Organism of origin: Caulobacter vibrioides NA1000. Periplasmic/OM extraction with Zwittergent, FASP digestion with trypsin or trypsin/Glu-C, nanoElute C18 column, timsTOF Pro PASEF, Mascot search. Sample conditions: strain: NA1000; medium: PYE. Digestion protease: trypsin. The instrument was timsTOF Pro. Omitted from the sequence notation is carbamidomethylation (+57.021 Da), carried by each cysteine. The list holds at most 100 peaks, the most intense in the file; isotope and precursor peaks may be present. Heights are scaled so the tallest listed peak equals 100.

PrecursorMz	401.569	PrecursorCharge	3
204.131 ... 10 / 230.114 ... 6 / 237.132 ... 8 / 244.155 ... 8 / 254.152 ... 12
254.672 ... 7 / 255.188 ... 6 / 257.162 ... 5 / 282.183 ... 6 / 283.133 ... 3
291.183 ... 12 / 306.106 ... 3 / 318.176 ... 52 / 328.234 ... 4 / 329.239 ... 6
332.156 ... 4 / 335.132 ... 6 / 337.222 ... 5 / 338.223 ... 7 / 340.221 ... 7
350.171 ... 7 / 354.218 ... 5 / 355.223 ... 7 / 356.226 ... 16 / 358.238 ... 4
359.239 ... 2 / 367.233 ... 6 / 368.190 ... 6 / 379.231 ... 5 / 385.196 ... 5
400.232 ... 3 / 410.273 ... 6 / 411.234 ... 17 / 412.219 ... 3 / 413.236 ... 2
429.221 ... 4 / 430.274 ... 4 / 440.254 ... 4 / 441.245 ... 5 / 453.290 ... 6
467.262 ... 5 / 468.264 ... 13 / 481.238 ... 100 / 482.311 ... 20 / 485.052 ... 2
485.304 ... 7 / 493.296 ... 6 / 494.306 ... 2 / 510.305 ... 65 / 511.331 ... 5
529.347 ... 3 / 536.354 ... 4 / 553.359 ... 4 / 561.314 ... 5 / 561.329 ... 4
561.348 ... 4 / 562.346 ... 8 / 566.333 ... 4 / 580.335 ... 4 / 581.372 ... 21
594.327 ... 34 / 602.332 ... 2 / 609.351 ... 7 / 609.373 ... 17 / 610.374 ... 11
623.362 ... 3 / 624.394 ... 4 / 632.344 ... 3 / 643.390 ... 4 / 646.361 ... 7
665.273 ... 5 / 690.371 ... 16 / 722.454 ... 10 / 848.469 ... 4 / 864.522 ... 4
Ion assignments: 204.131 (y2 +GK) | 318.176 (y4 +GG) | 481.238 (y5 +Y) | 594.327 (y6 +L) | 566.333 (y12^2+) | 257.162 (b3 +AGK) | 356.226 (b4 +V) | 453.290 (b5 +P) | 510.305 (b6 +G) | 609.373 (b7 +V) | 722.454 (b8 +L) | 338.223 (b4-18) | 328.234 (a4) | 482.311 (a6) | 254.152 (internal-VPG) | 367.233 (internal-PGVL) | 610.374 (b7 isotope)
Match: AGKVPGVLYGGGK
How sure: 99%
Modified residues: none
Calculated mass: 1201.6819 Da
Bonds covered: 9 of 12
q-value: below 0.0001
Protein: Large ribosomal subunit protein bL25 (rplY, B8GZU9)
Position in protein: 25-37
Protein's organism: Caulobacter vibrioides
Precursor neutral mass: 1201.685 Da
Stretches of unproven order: G2-K3, G12-K13